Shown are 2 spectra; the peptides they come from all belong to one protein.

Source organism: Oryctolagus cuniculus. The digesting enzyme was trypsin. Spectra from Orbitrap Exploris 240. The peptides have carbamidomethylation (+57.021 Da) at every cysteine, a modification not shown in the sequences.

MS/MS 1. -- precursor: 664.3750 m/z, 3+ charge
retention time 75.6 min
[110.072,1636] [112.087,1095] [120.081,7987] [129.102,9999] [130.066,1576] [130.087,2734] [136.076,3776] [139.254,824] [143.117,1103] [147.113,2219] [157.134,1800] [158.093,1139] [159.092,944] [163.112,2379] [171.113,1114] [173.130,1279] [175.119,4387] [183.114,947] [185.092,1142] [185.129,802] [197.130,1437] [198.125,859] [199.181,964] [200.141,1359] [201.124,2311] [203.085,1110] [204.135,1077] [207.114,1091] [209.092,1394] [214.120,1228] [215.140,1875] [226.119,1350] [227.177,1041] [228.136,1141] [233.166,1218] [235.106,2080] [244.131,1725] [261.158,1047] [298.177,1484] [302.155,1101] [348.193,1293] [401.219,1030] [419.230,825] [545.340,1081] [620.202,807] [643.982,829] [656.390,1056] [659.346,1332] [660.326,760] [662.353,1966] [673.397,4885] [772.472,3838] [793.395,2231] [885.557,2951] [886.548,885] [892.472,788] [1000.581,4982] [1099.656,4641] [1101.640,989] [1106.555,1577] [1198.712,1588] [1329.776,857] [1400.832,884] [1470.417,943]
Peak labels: 112.087 -> imm. R-NH3, 120.081 -> imm. F, 157.134 -> internal LA-CO, 158.093 -> y1-NH3, 175.119 -> y1, 185.129 -> internal LA, 200.141 -> y3-NH3(2+), 203.085 -> internal AM, 207.114 -> internal SF-CO, 226.119 -> b2-H2O, 228.136 -> internal VQ, 235.106 -> internal SF, 244.131 -> b2, 302.155 -> internal AMV, 348.193 -> internal SFL, 419.230 -> internal SFLA, 545.340 -> y4, 662.353 -> b6, 673.397 -> y5, 772.472 -> y6, 793.395 -> b7, 885.557 -> y7, 892.472 -> b8, 1000.581 -> y8, 1099.656 -> y9, 1106.555 -> b10, 1198.712 -> y10, 1329.776 -> y11
Candidate peptides:
* DKSFLAMVVDIVQELKR (secure)

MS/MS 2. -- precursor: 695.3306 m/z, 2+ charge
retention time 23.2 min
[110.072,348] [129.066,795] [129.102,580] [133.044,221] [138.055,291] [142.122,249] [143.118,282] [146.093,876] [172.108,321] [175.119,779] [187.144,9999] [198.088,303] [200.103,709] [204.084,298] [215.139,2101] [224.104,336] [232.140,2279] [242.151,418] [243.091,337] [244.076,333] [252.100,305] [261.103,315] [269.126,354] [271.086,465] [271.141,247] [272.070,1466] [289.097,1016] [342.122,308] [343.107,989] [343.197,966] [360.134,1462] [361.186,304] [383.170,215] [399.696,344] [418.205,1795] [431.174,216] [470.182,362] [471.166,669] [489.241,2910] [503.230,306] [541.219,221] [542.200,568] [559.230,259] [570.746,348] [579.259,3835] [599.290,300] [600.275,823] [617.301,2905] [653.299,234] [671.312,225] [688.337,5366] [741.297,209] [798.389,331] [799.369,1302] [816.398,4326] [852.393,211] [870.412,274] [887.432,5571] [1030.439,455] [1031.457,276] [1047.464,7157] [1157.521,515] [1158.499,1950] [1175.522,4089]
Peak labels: 129.066 -> internal AG, 133.044 -> imm. C(cam), 172.108 -> internal AQ-CO, 175.119 -> y1, 187.144 -> a2, 200.103 -> internal AQ, 215.139 -> b2, 232.140 -> y2, 242.151 -> internal IQ, 261.103 -> internal QC-CO, 271.141 -> internal AQA, 289.097 -> internal QC, 343.197 -> b3, 360.134 -> internal QCA, 361.186 -> y3, 399.696 -> y8-H2O(2+), 418.205 -> y4, 431.174 -> internal CAQA, 489.241 -> y5, 503.230 -> b4, 579.259 -> y11-H2O(2+), 599.290 -> y6-H2O, 600.275 -> y6-NH3, 617.301 -> y6, 671.312 -> y7-NH3, 688.337 -> y7, 798.389 -> y8-H2O, 799.369 -> y8-NH3, 816.398 -> y8, 870.412 -> y9-NH3, 887.432 -> y9, 1030.439 -> y10-NH3, 1047.464 -> y10, 1157.521 -> y11-H2O, 1175.522 -> y11
Candidate peptides:
* TIQCAQAQAGEGR (secure)

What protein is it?
Pyridoxal kinase (PDXK, G1U2B5).

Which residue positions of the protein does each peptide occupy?
DKSFLAMVVDIVQELKR (87-103), TIQCAQAQAGEGR (270-282).

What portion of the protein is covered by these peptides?
Covered residues: 30/312 (10%).